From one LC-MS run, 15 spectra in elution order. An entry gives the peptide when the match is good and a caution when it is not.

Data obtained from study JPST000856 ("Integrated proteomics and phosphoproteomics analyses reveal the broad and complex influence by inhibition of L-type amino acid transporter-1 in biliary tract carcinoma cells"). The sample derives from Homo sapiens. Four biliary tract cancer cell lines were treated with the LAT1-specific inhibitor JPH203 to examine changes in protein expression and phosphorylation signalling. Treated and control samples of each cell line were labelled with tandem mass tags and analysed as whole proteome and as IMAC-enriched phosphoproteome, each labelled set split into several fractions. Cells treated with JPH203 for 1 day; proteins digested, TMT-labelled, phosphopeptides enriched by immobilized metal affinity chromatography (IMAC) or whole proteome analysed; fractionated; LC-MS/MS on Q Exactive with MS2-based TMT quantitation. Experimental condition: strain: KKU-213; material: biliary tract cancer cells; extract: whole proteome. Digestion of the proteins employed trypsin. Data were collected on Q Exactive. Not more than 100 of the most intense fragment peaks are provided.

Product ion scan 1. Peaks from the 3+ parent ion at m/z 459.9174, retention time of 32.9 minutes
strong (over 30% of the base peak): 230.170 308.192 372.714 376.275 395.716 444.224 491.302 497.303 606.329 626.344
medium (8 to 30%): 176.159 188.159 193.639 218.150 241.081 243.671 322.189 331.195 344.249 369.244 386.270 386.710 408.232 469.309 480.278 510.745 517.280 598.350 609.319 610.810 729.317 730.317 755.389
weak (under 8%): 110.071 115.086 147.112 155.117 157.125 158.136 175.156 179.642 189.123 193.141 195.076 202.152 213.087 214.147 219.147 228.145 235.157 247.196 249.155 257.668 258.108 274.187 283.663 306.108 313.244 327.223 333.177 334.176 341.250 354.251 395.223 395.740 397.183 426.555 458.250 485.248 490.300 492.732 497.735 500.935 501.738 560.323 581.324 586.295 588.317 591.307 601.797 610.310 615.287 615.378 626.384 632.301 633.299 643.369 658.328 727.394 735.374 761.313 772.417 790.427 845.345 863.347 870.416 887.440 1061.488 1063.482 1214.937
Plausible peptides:
- (+229.16)-RQEEN(+0.98)DK(+229.16) (almost certain)
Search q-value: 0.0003
Protein: Spectrin alpha chain, non-erythrocytic 1 (SPTAN1, Q13813)
Observed mass: 1376.730 Da
Residues the ladder does not order: none
Fragment ions: 193.639 b1++, 230.170 tag ion, 249.155 b2-NH3++, 257.668 b2++, 258.108 internal-QE, 322.189 b3++, 376.275 y1, 386.270 b1, 386.710 b4++, 444.224 b5++, 491.302 y2, 492.732 b6-H2O++, 497.303 b2-NH3, 501.738 b6++, 588.317 y3-H2O, 606.329 y3, 615.378 a3, 626.344 b3-NH3, 643.369 b3, 735.374 y4, 755.389 b4-NH3, 772.417 b4, 870.416 b5-NH3, 887.440 b5

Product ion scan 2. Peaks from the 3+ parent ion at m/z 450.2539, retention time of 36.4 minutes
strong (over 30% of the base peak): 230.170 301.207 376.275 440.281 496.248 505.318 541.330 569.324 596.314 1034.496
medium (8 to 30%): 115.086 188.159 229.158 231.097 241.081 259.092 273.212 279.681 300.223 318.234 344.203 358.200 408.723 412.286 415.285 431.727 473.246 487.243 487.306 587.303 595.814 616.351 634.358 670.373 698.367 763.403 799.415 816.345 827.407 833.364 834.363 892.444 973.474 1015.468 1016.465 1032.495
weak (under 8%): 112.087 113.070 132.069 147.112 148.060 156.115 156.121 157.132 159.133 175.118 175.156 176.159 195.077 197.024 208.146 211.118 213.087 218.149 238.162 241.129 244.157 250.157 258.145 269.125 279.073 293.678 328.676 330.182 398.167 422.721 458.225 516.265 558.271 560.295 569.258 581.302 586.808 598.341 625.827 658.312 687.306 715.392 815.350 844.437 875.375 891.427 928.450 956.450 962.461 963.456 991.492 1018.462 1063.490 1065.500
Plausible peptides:
- (+229.16)-AREEEEK(+229.16) (highly likely)
Observed mass: 1347.740 Da
Residues the ladder does not order: none
Fragment ions: 112.087 imm(R-NH3), 229.158 b2++, 230.170 tag ion, 244.157 y2-H2O++, 273.212 a1, 293.678 b3++, 301.207 b1, 358.200 b4++, 376.275 y1, 422.721 b5++, 440.281 b2-NH3, 487.243 b6++, 487.306 y2-H2O, 505.318 y2, 516.265 y6-NH3++, 569.324 b3-NH3, 616.351 y3-H2O, 634.358 y3, 698.367 b4-NH3, 715.392 b4, 763.403 y4, 827.407 b5-NH3, 844.437 b5, 892.444 y5, 956.450 b6-NH3, 973.474 b6

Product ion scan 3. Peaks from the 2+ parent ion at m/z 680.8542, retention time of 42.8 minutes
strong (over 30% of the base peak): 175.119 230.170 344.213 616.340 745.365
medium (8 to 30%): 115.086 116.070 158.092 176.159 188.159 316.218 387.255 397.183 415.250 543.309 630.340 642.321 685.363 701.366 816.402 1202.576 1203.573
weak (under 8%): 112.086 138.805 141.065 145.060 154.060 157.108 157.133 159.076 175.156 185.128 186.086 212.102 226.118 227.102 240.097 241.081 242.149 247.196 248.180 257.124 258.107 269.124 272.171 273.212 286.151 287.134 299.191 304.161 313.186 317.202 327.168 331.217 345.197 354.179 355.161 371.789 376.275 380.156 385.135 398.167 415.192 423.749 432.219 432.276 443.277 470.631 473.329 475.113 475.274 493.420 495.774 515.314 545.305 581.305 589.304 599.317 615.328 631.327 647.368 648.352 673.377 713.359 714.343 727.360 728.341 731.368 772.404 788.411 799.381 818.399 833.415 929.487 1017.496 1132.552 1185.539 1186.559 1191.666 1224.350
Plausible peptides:
- (+229.16)-NAQSN(+0.98)ALQER (almost certain)
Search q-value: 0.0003
Protein: Cation-independent mannose-6-phosphate receptor (IGF2R, P11717)
Observed mass: 1359.694 Da
Residues the ladder does not order: none
Fragment ions: 112.086 imm(R-NH3), 157.108 y1-H2O, 157.133 internal-AL-CO, 158.092 y1-NH3, 175.119 y1, 185.128 internal-AL, 230.170 tag ion, 240.097 internal-QE-H2O, 242.149 internal-LQ, 258.107 internal-QE, 286.151 y2-H2O, 287.134 y2-NH3, 304.161 y2, 313.186 internal-ALQ, 316.218 a1, 344.213 b1, 387.255 a2, 415.192 y3-NH3, 415.250 b2, 432.219 y3, 515.314 a3, 543.309 b3, 545.305 y4, 599.317 y5-NH3, 616.340 y5, 630.340 b4, 713.359 y6-H2O, 714.343 y6-NH3, 727.360 b5-H2O, 728.341 b5-NH3, 731.368 y6, 745.365 b5, 788.411 a6, 799.381 b6-NH3, 816.402 b6, 818.399 y7, 929.487 b7, 1017.496 y9

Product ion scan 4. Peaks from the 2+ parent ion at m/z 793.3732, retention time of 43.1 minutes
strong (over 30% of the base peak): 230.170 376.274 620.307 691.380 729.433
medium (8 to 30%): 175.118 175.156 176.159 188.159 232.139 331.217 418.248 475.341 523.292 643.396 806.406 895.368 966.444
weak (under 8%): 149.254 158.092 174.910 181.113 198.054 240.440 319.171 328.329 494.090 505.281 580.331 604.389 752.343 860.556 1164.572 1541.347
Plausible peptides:
- (+229.16)-TSSN(+0.98)C(+57.02)N(+0.98)GEEK(+229.16) (almost certain)
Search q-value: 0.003
Protein: Transcriptional regulator ATRX (ATRX, P46100)
Observed mass: 1584.732 Da
Residues the ladder does not order: G7-E9
Fragment ions: 230.170 tag ion, 331.217 b1, 376.274 y1, 418.248 b2, 505.281 b3, 620.307 b4, 691.380 y4, 806.406 y5, 895.368 b6, 966.444 y6

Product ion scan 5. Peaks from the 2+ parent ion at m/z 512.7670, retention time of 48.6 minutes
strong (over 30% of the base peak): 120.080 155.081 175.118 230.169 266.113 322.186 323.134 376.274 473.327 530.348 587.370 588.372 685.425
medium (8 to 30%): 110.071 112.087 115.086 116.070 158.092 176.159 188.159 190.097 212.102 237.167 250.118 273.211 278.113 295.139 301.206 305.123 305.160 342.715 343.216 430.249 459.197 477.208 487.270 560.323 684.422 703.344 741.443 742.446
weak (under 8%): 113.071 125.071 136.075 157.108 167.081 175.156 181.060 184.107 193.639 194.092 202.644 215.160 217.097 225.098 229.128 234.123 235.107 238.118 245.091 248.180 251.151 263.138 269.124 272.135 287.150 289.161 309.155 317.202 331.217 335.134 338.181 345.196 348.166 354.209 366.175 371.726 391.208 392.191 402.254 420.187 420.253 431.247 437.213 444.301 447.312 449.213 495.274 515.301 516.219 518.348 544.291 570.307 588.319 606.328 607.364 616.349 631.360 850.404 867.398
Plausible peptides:
- (+229.16)-AEGTN(+0.98)FR (almost certain)
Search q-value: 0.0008
Protein: Programmed cell death 6-interacting protein (PDCD6IP, Q8WUM4)
Observed mass: 1023.519 Da
Residues the ladder does not order: none
Fragment ions: 112.087 imm(R-NH3), 120.080 imm(F), 157.108 y1-H2O, 158.092 y1-NH3, 175.118 y1, 230.169 tag ion, 273.211 a1, 301.206 b1, 305.160 y2-NH3, 322.186 y2, 402.254 a2, 420.187 y3-NH3, 430.249 b2, 437.213 y3, 487.270 b3, 560.323 a4, 570.307 b4-H2O, 588.319 b4, 703.344 b5, 850.404 b6

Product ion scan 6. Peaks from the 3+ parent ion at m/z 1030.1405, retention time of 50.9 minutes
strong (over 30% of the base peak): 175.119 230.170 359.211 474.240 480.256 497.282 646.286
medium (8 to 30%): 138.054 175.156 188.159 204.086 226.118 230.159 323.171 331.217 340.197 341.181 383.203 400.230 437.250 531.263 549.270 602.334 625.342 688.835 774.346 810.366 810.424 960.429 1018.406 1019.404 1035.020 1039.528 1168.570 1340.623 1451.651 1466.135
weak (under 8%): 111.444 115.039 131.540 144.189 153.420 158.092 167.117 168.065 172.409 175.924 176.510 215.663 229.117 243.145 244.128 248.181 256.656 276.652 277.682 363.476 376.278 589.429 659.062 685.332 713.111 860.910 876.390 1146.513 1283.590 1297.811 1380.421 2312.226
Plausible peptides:
- (+229.16)-EDGN(+0.98)EEDK(+229.16)ENQGDETQGQQPPQR as its M+1 isotope (highly likely)
Protein: Y-box-binding protein 1 (YBX1, P67809)
Observed mass: 3087.400 Da (M+1 peak)
Residues the ladder does not order: E5-D7, E9-N10, T15-Q16, G17-Q18, P21-Q22
Fragment ions: 158.092 y1-NH3, 175.119 y1, 226.118 internal-QP, 230.170 tag ion, 323.171 internal-QPP, 331.217 a1, 359.211 b1, 383.203 y3-NH3, 400.230 y3, 474.240 b2, 480.256 y4-NH3, 497.282 y4, 531.263 b3, 602.334 internal-EDK(+229.16), 625.342 y5, 646.286 b4, 688.835 b8++, 810.366 b10++, 810.424 y7, 960.429 b13++, 1019.404 b7, 1035.020 y16++, 1039.528 y9, 1168.570 y10, 1283.590 y11, 1340.623 y12, 1451.651 y13-NH3

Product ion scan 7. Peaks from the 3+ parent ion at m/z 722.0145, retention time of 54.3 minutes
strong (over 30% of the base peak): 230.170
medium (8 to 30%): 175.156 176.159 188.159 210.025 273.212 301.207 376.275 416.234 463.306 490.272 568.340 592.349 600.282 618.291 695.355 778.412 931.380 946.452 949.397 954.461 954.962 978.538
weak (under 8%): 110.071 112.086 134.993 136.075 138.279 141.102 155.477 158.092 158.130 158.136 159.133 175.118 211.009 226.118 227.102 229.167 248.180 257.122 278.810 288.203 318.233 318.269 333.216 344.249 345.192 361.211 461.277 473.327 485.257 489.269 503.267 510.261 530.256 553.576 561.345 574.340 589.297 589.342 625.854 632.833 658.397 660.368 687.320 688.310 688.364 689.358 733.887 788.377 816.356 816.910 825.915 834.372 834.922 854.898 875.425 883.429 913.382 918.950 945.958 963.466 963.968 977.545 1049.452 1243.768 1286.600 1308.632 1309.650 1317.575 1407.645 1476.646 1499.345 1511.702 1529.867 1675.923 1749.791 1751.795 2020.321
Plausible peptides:
- (+229.16)-ADSDS(+79.97)EDK(+229.16)GEESK(+229.16) (highly likely)
- (+229.16)-ADS(+79.97)DSEDK(+229.16)GEESK(+229.16) (less likely)
The peaks do not settle the modification site.
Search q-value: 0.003
Protein: Chromobox protein homolog 1 (CBX1, P83916)
Observed mass: 2163.022 Da
Residues the ladder does not order: S5-E6, G9-E10
Fragment ions under the best match: 230.170 tag ion, 273.212 a1, 301.207 b1, 376.275 y1, 416.234 b2, 463.306 y2, 485.257 b3-H2O, 503.267 b3, 568.340 y6++, 574.340 y3-H2O, 592.349 y3, 600.282 b4-H2O, 618.291 b4, 625.854 y7++, 687.320 b5-H3PO4, 689.358 precursor-H3PO4+++, 778.412 y5, 816.356 b6-H3PO4, 825.915 y11-H3PO4++, 883.429 y12-H3PO4++, 931.380 b7-H3PO4

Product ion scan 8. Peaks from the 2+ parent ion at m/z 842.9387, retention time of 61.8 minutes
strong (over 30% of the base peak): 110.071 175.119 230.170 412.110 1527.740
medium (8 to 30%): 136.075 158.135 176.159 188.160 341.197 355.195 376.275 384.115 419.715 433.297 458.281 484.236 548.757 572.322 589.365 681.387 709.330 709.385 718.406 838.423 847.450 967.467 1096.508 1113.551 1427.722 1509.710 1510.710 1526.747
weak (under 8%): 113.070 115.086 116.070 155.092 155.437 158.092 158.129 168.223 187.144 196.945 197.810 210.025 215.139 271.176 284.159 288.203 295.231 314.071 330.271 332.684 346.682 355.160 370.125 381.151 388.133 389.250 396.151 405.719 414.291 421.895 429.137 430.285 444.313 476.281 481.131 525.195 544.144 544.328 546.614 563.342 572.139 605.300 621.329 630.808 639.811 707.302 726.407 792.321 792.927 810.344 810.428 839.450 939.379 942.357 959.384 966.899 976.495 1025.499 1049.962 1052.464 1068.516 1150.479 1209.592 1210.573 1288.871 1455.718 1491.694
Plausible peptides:
- (+229.16)-K(+100.02)NHEEEISTLR (highly likely)
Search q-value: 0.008
Protein: Keratin, type I cytoskeletal 19 (KRT19, P08727)
Observed mass: 1683.863 Da
Residues the ladder does not order: none
Fragment ions: 110.071 imm(H), 158.092 y1-NH3, 175.119 y1, 187.144 internal-TL-CO, 215.139 internal-TL, 230.170 tag ion, 271.176 y2-NH3, 288.203 y2, 370.125 internal-EEE-H2O, 381.151 internal-NHE, 388.133 internal-EEE, 389.250 y3, 396.151 internal-HEE, 430.285 a1, 458.281 b1, 476.281 y4, 484.236 b5++, 525.195 internal-HEEE, 544.328 a2, 548.757 b6++, 572.322 b2, 589.365 y5, 605.300 b7++, 639.811 b8-H2O++, 681.387 a3, 709.385 b3, 718.406 y6, 810.428 a4, 838.423 b4, 847.450 y7, 967.467 b5, 976.495 y8, 1068.516 a6, 1096.508 b6, 1113.551 y9, 1209.592 b7, 1210.573 y10-NH3

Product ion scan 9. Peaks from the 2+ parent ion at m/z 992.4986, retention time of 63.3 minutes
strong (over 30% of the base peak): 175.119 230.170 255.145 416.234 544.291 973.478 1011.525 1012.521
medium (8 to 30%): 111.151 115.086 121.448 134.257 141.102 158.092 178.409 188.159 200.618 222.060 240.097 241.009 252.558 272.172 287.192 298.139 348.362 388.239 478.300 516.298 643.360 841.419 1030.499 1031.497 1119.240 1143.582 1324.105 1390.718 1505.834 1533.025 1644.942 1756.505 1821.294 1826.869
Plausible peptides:
- (+229.16)-GEQVSQN(+0.98)GLPAEQGSPR (almost certain)
Protein: Spectrin beta chain, non-erythrocytic 1 (SPTBN1, Q01082)
Observed mass: 1982.983 Da
Residues the ladder does not order: S5-N7, P10-S15
Fragment ions: 158.092 y1-NH3, 175.119 y1, 230.170 tag ion, 255.145 y2-NH3, 272.172 y2, 287.192 b1, 298.139 internal-PAE, 388.239 a2, 416.234 b2, 516.298 a3, 544.291 b3, 643.360 b4, 841.419 y8, 973.478 b7, 1011.525 y10, 1012.521 y10 iso1, 1030.499 b8, 1031.497 b8 iso1, 1143.582 b9

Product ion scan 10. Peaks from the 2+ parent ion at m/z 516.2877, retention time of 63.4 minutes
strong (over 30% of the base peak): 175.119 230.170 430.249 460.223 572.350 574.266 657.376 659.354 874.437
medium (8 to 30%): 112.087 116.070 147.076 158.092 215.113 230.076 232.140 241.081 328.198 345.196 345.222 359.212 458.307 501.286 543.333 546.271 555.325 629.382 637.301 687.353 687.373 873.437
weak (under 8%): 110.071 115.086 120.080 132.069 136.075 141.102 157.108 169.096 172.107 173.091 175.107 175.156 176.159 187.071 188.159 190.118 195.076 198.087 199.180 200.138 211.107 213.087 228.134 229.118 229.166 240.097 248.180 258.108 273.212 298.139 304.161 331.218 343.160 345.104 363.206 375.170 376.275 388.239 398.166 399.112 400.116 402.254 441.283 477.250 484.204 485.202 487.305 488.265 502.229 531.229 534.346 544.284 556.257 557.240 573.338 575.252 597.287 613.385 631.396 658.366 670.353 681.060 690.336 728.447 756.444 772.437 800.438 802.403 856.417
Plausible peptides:
- (+229.16)-DN(+0.98)NLLGR (almost certain)
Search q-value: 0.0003
Observed mass: 1030.561 Da
Residues the ladder does not order: none
Fragment ions: 112.087 imm(R-NH3), 157.108 y1-H2O, 158.092 y1-NH3, 175.119 y1, 200.138 internal-NL-CO, 215.113 y2-NH3, 228.134 internal-NL, 230.076 internal-N(+0.98)N, 230.170 tag ion, 232.140 y2, 328.198 y3-NH3, 343.160 internal-N(+0.98)NL, 345.196 b1, 345.222 y3, 441.283 y4-NH3, 458.307 y4, 460.223 b2, 546.271 a3, 555.325 y5-NH3, 556.257 b3-H2O, 557.240 b3-NH3, 572.350 y5, 574.266 b3, 659.354 a4, 670.353 y6-NH3, 687.353 b4, 687.373 y6, 772.437 a5, 800.438 b5

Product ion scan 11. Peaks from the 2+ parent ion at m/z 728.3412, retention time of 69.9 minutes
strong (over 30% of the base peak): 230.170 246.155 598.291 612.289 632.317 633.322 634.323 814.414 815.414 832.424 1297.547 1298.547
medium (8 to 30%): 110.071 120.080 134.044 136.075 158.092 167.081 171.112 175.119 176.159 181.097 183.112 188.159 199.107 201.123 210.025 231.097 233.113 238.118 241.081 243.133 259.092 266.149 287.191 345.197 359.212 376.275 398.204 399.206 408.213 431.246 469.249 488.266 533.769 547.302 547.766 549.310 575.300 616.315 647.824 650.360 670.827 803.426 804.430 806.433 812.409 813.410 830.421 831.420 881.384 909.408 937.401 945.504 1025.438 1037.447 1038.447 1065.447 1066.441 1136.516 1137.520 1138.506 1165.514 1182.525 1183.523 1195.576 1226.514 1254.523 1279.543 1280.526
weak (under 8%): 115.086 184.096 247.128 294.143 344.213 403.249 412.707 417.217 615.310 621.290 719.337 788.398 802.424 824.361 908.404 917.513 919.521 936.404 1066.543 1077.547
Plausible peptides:
- (+229.16)-GGSGSGPTIEEVD and a sodium ion in place of a proton (+21.982 Da), position not fixed by the fragments (about even)
Observed mass: 1454.668 Da
Fragment ions: 134.044 y1, 230.170 tag ion, 233.113 y2, 287.191 b1, 344.213 b2, 403.249 a3, 431.246 b3, 488.266 b4, 547.302 a5, 575.300 b5, 632.317 b6, 719.337 precursor-H2O++, 802.424 a8, 812.409 b8-H2O, 824.361 y7, 830.421 b8, 881.384 y8, 1025.438 y10

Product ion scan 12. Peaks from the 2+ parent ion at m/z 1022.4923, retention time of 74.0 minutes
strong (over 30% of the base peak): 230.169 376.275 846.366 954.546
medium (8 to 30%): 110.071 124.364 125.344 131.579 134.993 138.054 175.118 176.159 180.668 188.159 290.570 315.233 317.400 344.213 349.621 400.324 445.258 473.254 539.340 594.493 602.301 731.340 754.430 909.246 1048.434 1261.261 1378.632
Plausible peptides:
- (+229.16)-NEEEN(+0.98)EN(+0.98)SISQYK(+229.16) (almost certain)
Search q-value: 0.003
Protein: Small ribosomal subunit protein mS35 (MRPS35, P82673)
Observed mass: 2042.970 Da
Residues the ladder does not order: E6-N7, S8-I9, S10-Q11
Fragment ions: 230.169 tag ion, 344.213 b1, 376.275 y1, 445.258 a2, 473.254 b2, 539.340 y2, 602.301 b3, 731.340 b4, 754.430 y4, 846.366 b5, 954.546 y6

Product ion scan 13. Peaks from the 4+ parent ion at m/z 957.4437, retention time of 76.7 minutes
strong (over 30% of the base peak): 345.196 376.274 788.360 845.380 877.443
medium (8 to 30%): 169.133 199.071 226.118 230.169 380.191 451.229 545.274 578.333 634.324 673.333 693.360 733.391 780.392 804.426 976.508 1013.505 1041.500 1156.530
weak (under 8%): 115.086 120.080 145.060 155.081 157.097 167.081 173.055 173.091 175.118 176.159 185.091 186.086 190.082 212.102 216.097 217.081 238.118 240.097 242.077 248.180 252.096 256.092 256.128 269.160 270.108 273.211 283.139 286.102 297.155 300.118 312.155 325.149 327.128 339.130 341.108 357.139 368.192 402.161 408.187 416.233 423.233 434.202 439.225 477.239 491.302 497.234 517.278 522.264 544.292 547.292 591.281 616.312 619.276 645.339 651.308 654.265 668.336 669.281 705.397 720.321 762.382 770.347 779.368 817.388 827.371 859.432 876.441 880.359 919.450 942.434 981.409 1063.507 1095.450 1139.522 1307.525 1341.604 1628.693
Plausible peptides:
- (+229.16)-N(+0.98)AEQN(+0.98)GPVDGQGDNPGPQAAEQGTDTAVPSDSDK(+229.16) (almost certain)
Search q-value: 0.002
Protein: Heat shock 70 kDa protein 4 (HSPA4, P34932)
Observed mass: 3825.746 Da
Residues the ladder does not order: G10-Q11, G12-A27
Fragment ions: 145.060 internal-N(+0.98)G-CO, 155.081 internal-GP, 157.097 internal-PS-CO, 167.081 internal-PS-H2O, 173.055 internal-N(+0.98)G, 173.091 internal-TA, 185.091 internal-PS, 186.086 internal-GQ, 199.071 internal-TD-H2O, 212.102 internal-NP, 217.081 internal-TD, 226.118 internal-PQ, 230.169 tag ion, 270.108 internal-N(+0.98)GP, 283.139 internal-GPQ, 297.155 internal-PQA, 300.118 internal-PSD, 312.155 internal-PVD, 327.128 internal-DNP, 345.196 b1, 368.192 internal-PQAA, 376.274 y1, 380.191 internal-PGPQ, 402.161 internal-QGTD, 416.233 b2, 439.225 y6++, 451.229 internal-PGPQA, 491.302 y2, 497.234 internal-PVDGQ, 517.278 a3, 522.264 internal-PGPQAA, 545.274 b3, 578.333 y3, 645.339 a4, 673.333 b4, 693.360 y4, 762.382 y5-H2O, 770.347 b5-H2O, 780.392 y5, 788.360 b5, 817.388 a6, 827.371 b6-H2O, 845.380 b6, 859.432 y6-H2O, 877.443 y6, 942.434 b7, 976.508 y7, 1013.505 a8, 1041.500 b8, 1156.530 b9, 1341.604 b11

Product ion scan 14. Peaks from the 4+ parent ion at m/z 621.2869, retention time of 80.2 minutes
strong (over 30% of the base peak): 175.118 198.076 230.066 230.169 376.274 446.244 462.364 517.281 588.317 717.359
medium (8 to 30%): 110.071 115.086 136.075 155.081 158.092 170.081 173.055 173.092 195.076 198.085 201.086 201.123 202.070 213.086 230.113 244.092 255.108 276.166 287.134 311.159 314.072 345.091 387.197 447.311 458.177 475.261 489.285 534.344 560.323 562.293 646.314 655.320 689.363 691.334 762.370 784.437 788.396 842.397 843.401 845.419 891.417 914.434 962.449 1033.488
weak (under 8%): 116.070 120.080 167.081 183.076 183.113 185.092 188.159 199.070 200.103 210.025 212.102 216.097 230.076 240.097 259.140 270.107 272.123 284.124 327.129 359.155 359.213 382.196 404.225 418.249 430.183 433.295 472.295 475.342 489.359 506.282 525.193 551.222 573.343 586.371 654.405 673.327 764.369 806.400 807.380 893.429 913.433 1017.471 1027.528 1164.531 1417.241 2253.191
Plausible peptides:
- (+229.16)-SEAAEAGN(+0.98)GAETMAAEAESAQTR (highly likely)
Protein: A-kinase anchor protein 8 (AKAP8, O43823)
Observed mass: 2481.118 Da
Residues the ladder does not order: S1-E2, N8-G9, A10-T12
Fragment ions: 158.092 y1-NH3, 175.118 y1, 230.076 internal-GN(+0.98)G, 230.169 tag ion, 244.092 internal-AGN(+0.98), 259.140 y2-NH3, 272.123 internal-EAA, 276.166 y2, 287.134 internal-SAQ, 359.155 internal-GAET, 387.197 y3-NH3, 404.225 y3, 418.249 a2, 446.244 b2, 475.261 y4, 489.285 a3, 517.281 b3, 560.323 a4, 562.293 y5, 588.317 b4, 673.327 y6-H2O, 689.363 a5, 691.334 y6, 717.359 b5, 762.370 y7, 788.396 b6, 845.419 b7, 891.417 y8, 962.449 y9, 1017.471 b9, 1033.488 y10, 1164.531 y11

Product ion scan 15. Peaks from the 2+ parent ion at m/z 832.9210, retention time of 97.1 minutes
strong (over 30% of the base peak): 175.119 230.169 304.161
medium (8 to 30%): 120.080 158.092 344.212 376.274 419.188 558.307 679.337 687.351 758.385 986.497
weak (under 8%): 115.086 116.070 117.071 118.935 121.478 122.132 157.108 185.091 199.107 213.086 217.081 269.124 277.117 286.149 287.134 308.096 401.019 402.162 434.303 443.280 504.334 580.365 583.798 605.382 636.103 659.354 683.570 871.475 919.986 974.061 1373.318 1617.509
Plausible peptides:
- (+229.16)-NVDEAIN(+0.98)FIN(+0.98)ER (almost certain)
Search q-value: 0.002
Protein: Aldehyde dehydrogenase family 3 member A2 (ALDH3A2, P51648)
Observed mass: 1663.827 Da
Residues the ladder does not order: F8-I9
Fragment ions: 120.080 imm(F), 157.108 y1-H2O, 158.092 y1-NH3, 175.119 y1, 230.169 tag ion, 286.149 y2-H2O, 287.134 y2-NH3, 304.161 y2, 344.212 b1, 402.162 y3-NH3, 419.188 y3, 443.280 b2, 558.307 b3, 659.354 a4, 679.337 y5, 687.351 b4, 758.385 b5, 871.475 b6, 986.497 b7